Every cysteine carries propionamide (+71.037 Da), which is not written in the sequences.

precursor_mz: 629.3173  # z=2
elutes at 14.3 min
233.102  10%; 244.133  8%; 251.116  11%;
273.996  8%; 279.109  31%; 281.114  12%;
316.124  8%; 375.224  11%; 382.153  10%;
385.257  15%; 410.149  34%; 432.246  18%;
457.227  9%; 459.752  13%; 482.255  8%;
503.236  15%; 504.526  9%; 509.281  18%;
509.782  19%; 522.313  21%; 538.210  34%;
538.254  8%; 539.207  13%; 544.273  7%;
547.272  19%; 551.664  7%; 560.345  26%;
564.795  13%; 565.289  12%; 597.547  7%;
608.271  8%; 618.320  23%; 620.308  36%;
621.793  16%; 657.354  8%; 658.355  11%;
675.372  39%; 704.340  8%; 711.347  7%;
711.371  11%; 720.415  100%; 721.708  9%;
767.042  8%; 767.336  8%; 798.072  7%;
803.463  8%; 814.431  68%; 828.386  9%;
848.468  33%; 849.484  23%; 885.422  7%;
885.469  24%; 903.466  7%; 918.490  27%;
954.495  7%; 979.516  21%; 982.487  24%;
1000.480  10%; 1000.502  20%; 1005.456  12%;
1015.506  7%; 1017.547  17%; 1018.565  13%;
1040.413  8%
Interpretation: KDEAPVADGVEK
Confidence: 99%
Alternative assignments: none in contention
Calculated monoisotopic mass: 1256.6248 Da; Explained intensity: 23%; Cleavages seen: 8 of 11; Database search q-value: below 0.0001; Protein's organism: Homo sapiens; Neutral mass: 1256.620 Da
Peak identities:
- b2, 244.133
- y3, 375.224
- y4, 432.246
- y5, 547.272
- y6, 618.320
- p-18^2+, 620.308
- b7, 711.371
- y8, 814.431
- y9, 885.469
- a10, 954.495
- b10, 982.487

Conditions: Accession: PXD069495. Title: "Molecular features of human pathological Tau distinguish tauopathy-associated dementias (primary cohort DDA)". Source organism: Homo sapiens. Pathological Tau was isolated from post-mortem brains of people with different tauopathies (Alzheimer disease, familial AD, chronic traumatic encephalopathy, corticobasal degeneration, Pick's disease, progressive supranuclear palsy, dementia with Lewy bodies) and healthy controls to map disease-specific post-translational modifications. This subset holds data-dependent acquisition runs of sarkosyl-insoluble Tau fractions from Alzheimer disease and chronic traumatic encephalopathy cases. The sample: material: cerebral cortex; clinical group: Alzheimer disease; extract: sarkosyl-insoluble fraction. Cleaved with trypsin. Spectrometer: timsTOF Pro.